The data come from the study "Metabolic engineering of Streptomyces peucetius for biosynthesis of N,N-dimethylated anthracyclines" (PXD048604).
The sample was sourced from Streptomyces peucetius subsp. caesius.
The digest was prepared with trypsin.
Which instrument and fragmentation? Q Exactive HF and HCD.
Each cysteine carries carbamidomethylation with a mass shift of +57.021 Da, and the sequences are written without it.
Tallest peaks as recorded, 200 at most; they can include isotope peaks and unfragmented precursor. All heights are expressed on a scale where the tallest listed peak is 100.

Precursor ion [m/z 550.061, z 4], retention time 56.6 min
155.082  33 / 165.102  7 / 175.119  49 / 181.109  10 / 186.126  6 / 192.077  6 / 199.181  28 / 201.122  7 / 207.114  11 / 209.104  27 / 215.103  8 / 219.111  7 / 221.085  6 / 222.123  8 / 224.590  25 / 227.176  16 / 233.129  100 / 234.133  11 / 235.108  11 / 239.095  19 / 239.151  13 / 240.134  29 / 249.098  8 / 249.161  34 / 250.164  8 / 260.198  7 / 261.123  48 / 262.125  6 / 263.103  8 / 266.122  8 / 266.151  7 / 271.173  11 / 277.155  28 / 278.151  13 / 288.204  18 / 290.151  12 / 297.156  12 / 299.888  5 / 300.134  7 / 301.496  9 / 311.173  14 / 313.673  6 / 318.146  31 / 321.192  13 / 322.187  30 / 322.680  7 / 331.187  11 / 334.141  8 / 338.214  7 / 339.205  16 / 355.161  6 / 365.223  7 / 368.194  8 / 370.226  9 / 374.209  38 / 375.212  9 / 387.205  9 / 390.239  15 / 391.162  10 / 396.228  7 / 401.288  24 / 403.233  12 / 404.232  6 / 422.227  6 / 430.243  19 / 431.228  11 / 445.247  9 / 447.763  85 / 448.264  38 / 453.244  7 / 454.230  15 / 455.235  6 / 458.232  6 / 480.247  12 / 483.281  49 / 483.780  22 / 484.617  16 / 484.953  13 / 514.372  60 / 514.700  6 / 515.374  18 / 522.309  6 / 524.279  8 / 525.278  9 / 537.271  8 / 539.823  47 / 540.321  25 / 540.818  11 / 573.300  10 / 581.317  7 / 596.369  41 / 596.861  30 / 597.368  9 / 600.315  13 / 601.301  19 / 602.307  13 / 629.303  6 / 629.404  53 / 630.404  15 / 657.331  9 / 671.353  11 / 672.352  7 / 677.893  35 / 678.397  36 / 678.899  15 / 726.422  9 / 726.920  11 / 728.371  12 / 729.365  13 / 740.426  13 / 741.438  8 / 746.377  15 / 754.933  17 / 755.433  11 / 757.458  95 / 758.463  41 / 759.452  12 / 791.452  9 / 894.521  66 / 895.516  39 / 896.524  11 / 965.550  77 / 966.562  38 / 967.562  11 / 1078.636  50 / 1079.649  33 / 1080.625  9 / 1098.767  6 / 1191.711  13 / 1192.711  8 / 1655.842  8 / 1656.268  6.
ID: QKVDFAGPYLLAHQDLLIR (prob. 0.99)
Modified residues: none
Molecular formula: C102H161N27O27
Calculated monoisotopic mass: 2196.2055 Da
Explained intensity: 76%
Observed mass: 2196.215 Da
Fragment ions:
m/z 175.12: y1
m/z 288.20: y2
m/z 401.29: y3
m/z 514.37: y4
m/z 629.40: y5
m/z 757.46: y6
m/z 894.52: y7
m/z 447.76: y7++
m/z 965.55: y8
m/z 483.28: y8++
m/z 1078.64: y9
m/z 539.82: y9++
m/z 1191.71: y10
m/z 596.37: y10++
m/z 677.89: y11++
m/z 726.42: y12++
m/z 484.62: y12+++
m/z 754.93: y13++
m/z 746.38: b7
m/z 422.23: b8++
m/z 271.17: y2-NH3
m/z 740.43: y6-NH3
m/z 370.23: y6-H2O++
m/z 239.15: b2-H2O
m/z 240.13: b2-NH3
m/z 338.21: b3-H2O
m/z 339.21: b3-NH3
m/z 453.24: b4-H2O
m/z 454.23: b4-NH3
m/z 600.32: b5-H2O
m/z 601.30: b5-NH3
m/z 671.35: b6-H2O
m/z 728.37: b7-H2O
m/z 729.37: b7-NH3
m/z 155.08: internal-GP
m/z 181.11: internal-AH-CO
m/z 199.18: internal-LL-CO
m/z 209.10: internal-AH
m/z 215.10: internal-VD
m/z 219.11: internal-FA
m/z 227.18: internal-LL
m/z 233.13: internal-PY-CO
m/z 235.11: internal-DF-CO
m/z 249.16: internal-YL-CO
m/z 261.12: internal-PY
m/z 263.10: internal-DF
m/z 277.16: internal-YL
m/z 318.15: internal-GPY
m/z 322.19: internal-LAH
m/z 334.14: internal-DFA
m/z 374.21: internal-PYL
m/z 390.24: internal-YLL
m/z 391.16: internal-DFAG
m/z 431.23: internal-GPYL
m/z 234.13: internal-PY-CO isotope
m/z 250.16: internal-YL-CO isotope
m/z 262.13: internal-PY isotope
m/z 375.21: internal-PYL isotope
m/z 448.26: y7++ isotope
m/z 455.24: b4-NH3 isotope
m/z 483.78: y8++ isotope
m/z 484.95: y12+++ isotope
m/z 515.37: y4 isotope
m/z 540.32: y9++ isotope
m/z 540.82: y9++ 2nd isotope
m/z 602.31: b5-NH3 isotope
m/z 630.40: y5 isotope
m/z 672.35: b6-H2O isotope
m/z 678.40: y11++ isotope
m/z 678.90: y11++ 2nd isotope
m/z 726.92: y12++ isotope
m/z 755.43: y13++ isotope
m/z 758.46: y6 isotope
m/z 1079.65: y9 isotope
m/z 1192.71: y10 isotope